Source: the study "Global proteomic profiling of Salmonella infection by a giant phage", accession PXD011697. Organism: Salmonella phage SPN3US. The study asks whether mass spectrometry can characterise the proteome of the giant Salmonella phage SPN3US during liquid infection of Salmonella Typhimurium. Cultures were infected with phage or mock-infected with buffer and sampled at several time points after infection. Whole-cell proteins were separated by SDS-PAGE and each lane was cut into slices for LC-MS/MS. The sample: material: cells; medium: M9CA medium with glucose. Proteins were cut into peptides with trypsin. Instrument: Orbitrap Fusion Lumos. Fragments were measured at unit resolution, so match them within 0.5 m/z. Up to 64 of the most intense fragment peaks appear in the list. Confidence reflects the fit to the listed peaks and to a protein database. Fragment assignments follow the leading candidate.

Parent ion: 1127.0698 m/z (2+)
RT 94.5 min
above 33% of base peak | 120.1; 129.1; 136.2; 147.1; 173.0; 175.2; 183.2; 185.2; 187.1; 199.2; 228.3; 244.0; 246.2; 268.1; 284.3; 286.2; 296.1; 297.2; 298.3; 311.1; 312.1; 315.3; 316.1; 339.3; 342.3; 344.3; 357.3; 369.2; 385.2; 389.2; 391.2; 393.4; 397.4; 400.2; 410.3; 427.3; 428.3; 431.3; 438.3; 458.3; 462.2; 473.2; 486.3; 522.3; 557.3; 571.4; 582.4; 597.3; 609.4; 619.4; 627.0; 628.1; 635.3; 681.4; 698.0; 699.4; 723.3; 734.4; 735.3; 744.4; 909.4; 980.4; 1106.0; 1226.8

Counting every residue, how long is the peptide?
It has 22 residues.

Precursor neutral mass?
It is 2252.125 Da, since (m/z − 1.00728) × 2 gives that value.

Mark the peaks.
[(147.1, "y_1"), (246.2, "y_2"), (462.2, "y_4"), (609.4, "y_5"), (909.4, "y_8"), (980.4, "y_9"), (1226.8, "y_11"), (173.0, "b_2"), (286.2, "b_3"), (357.3, "b_4"), (428.3, "b_5"), (129.1, "y_1-H2O"), (410.3, "b_5-H2O"), (120.1, "immonium F")]

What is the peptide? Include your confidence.
ATLAANGLEGEVFASNVFSEVK
Confidence: secure, 99%
Close rivals: nothing close

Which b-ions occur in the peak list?
b2, b3, b4 and b5.

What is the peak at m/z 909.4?
m/z 909.4: y_8, the last 8 residues (SNVFSEVK), charge 1+.